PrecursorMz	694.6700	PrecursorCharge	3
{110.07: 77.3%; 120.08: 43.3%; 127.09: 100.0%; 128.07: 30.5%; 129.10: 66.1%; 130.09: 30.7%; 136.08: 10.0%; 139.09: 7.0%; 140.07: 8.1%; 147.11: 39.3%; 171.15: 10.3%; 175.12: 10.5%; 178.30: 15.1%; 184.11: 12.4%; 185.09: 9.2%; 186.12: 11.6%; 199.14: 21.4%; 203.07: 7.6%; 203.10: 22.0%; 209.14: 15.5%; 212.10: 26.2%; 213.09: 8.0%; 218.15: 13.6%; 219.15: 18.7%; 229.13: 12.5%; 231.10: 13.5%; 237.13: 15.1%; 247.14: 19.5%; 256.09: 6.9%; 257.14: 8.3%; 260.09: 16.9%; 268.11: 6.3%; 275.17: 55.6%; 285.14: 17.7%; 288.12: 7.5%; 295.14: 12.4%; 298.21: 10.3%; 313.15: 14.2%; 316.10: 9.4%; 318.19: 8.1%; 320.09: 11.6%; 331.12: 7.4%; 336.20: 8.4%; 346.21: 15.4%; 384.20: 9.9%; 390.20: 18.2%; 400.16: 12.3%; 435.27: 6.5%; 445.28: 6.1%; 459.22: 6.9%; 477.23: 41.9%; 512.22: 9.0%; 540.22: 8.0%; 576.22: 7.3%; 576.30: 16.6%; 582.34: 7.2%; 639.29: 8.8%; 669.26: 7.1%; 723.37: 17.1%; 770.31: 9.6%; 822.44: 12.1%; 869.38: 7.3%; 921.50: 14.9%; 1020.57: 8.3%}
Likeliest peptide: GK[Carbamyl]TEGM[Oxidation]DFHVVVFVSDGAK (probable, 85%) or [Carbamyl]-GKTEGM[Oxidation]DFHVVVFVSDGAK (unlikely, 5%)
Elemental formula: C91H140N24O30S
Precursor error: -0.3 ppm
Bond coverage: 12 of 18
From protein: Hemocyanin subunit 1 (A0A0U1ZVT9)
Protein positions: 596-614
Order taken from the database: G1-K2, T3-E4, G5-H9
Interpreted peaks, taking the likeliest candidate:
- y1 +K, 147.11
- y2 +A, 218.15
- y3 +G, 275.17
- y4 +D, 390.20
- y5 +S, 477.23
- y6 +V, 576.30
- y7 +F, 723.37
- y8 +V, 822.44
- y9 +V, 921.50
- y10 +V, 1020.57
- b2 +GK[Carbamyl], 229.13
- b4 +TE, 459.22
- y1-H2O, 129.10
- y1-NH3, 130.09
- b2-NH3, 212.10
- b3-NH3, 313.15
- int. SDG, 260.09
- int. TEG, 288.12
- int. VVV, 298.21
- int. GM[Oxidation]D, 320.09
- int. SDGA, 331.12
- int. HVV, 336.20
- int. VVF, 346.21
- int. FHV, 384.20
- int. DFH, 400.16
- int. HVVV, 435.27
- int. VVVF, 445.28
- imm. H, 110.07
- imm. F, 120.08

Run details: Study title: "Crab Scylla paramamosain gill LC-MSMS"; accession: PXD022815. Origin (species): Scylla paramamosain. Enzymatic digestion was performed using trypsin. Spectra were acquired by HCD fragmentation; the instrument was Orbitrap Fusion Lumos.